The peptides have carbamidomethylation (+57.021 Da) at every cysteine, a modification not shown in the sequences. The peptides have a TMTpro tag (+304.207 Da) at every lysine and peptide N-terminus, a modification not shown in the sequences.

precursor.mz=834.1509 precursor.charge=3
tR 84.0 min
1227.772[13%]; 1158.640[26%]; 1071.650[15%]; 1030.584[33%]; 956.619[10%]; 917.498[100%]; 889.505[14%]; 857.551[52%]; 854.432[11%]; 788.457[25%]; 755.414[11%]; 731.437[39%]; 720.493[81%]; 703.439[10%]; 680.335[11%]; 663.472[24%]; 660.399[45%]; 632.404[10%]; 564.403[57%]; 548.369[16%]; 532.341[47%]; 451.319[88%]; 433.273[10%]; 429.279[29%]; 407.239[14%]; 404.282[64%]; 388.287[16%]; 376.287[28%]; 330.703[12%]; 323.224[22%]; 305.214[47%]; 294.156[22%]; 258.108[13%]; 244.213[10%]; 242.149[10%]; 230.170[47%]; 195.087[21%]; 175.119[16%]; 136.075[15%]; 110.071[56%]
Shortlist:
- VQQAGELQN[Deamidated]GTLVHGVLK [0.98]
Calculated mass: 2499.4306 Da | Mass error: +0.1 ppm | Intensity explained: 82% | Bond coverage: 15 of 17 | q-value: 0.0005 | Protein's organism: Mus musculus
Fragment annotation:
1227.772[13%] [y9]; 1158.640[26%] [b8]; 1071.650[15%] [n/a]; 1030.584[33%] [b7]; 956.619[10%] [y6]; 917.498[100%] [b6]; 889.505[14%] [a6]; 857.551[52%] [y5]; 854.432[11%] [n/a]; 788.457[25%] [b5]; 755.414[11%] [n/a]; 731.437[39%] [b4]; 720.493[81%] [y4]; 703.439[10%] [a4]; 680.335[11%] [n/a]; 663.472[24%] [y3]; 660.399[45%] [b3]; 632.404[10%] [a3]; 564.403[57%] [y2]; 548.369[16%] [n/a]; 532.341[47%] [b2]; 451.319[88%] [y1]; 433.273[10%] [n/a]; 429.279[29%] [y5(2+)]; 407.239[14%] [internal-LVHG]; 404.282[64%] [b1]; 388.287[16%] [n/a]; 376.287[28%] [a1]; 330.703[12%] [n/a]; 323.224[22%] [n/a]; 305.214[47%] [whole tag]; 294.156[22%] [internal-VHG]; 258.108[13%] [internal-AGE]; 244.213[10%] [n/a]; 242.149[10%] [internal-LQ]; 230.170[47%] [n/a]; 195.087[21%] [internal-HG]; 175.119[16%] [n/a]; 136.075[15%] [n/a]; 110.071[56%] [Imm-H]

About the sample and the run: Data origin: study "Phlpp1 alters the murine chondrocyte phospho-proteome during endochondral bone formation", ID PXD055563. In terms of species, the sample is from Mus musculus. The proteins were cleaved with trypsin. Acquisition was done on Orbitrap Fusion Lumos.